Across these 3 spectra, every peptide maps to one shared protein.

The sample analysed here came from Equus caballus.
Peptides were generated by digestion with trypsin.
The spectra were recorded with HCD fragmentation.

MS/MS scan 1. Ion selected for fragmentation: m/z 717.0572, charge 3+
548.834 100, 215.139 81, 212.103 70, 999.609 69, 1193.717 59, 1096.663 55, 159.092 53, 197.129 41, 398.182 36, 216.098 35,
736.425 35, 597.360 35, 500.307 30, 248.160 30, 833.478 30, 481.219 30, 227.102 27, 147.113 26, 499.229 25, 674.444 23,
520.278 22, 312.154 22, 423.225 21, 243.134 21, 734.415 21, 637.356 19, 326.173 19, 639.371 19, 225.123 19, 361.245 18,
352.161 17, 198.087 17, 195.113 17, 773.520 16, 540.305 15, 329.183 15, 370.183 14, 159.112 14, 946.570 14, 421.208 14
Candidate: EISQPNWTPPPEVTLVLTK 99%
Ion assignments: 147.113 = y1, 159.092 = imm(W), 195.113 = internal PP, 198.087 = internal SQ-H2O, 212.103 = internal PN, 215.139 = a2, 216.098 = internal SQ, 225.123 = b2-H2O, 227.102 = internal PE, 243.134 = b2, 248.160 = y2, 312.154 = b3-H2O, 326.173 = internal PEV, 329.183 = internal ISQ, 361.245 = y3, 398.182 = internal PNW, 421.208 = internal PPPE, 423.225 = internal PPEV, 499.229 = internal PNWT, 500.307 = y9^2, 520.278 = internal PPPEV, 540.305 = internal PEVTL, 548.834 = y10^2, 597.360 = y11^2, 637.356 = internal PPEVTL, 639.371 = y12-NH3^2, 674.444 = y6, 773.520 = y7, 999.609 = y9, 1096.663 = y10, 1193.717 = y11

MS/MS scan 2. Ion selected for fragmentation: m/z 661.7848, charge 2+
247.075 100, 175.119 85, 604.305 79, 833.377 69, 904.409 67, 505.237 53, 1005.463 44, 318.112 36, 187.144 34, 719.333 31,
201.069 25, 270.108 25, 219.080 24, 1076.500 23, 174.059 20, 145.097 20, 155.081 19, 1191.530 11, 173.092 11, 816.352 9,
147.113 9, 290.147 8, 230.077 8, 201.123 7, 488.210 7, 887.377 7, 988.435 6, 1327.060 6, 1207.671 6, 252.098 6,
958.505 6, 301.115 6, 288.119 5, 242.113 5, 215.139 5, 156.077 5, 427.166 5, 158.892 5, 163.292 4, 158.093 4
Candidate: MDATANDVTNDR 99%
Ion assignments: 145.097 = internal AT-CO, 155.081 = internal AT-H2O, 158.093 = y1-NH3, 173.092 = internal AT, 175.119 = y1, 201.123 = internal VT, 219.080 = a2, 230.077 = internal ND, 247.075 = b2, 270.108 = internal DAT-H2O, 288.119 = internal DAT, 290.147 = y2, 301.115 = internal AND, 318.112 = b3, 488.210 = y4-NH3, 505.237 = y4, 604.305 = y5, 719.333 = y6, 816.352 = y7-NH3, 833.377 = y7, 904.409 = y8, 988.435 = y9-NH3, 1005.463 = y9, 1076.500 = y10, 1191.530 = y11

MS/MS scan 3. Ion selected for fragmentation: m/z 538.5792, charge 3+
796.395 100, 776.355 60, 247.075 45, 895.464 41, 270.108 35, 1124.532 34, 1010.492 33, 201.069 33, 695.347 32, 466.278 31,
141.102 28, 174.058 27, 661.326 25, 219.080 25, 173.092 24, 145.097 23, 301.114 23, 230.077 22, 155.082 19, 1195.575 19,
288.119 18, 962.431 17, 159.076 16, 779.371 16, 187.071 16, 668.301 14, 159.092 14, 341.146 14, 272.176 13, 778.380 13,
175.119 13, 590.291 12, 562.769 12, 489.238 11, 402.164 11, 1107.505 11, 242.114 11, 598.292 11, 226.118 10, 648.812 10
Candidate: MDATANDVTNDRYK 99%
Ion assignments: 145.097 = internal AT-CO, 155.082 = internal AT-H2O, 159.076 = internal DA-CO, 173.092 = internal AT, 187.071 = internal DA, 219.080 = a2, 230.077 = internal ND, 247.075 = b2, 270.108 = internal DAT-H2O, 288.119 = internal DAT, 301.114 = internal AND, 402.164 = internal TAND, 466.278 = y3, 562.769 = y9^2, 598.292 = y10^2, 648.812 = y11^2, 695.347 = y5, 778.380 = y6-H2O, 779.371 = y6-NH3, 796.395 = y6, 895.464 = y7, 1010.492 = y8, 1107.505 = y9-NH3, 1124.532 = y9, 1195.575 = y10

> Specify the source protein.
Protein disulfide-isomerase (PDIA4, F6WGL8).

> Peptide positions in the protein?
EISQPNWTPPPEVTLVLTK (769-787), MDATANDVTNDR (1186-1197), MDATANDVTNDRYK (1186-1199).

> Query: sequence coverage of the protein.
3% (33 of 1248 residues).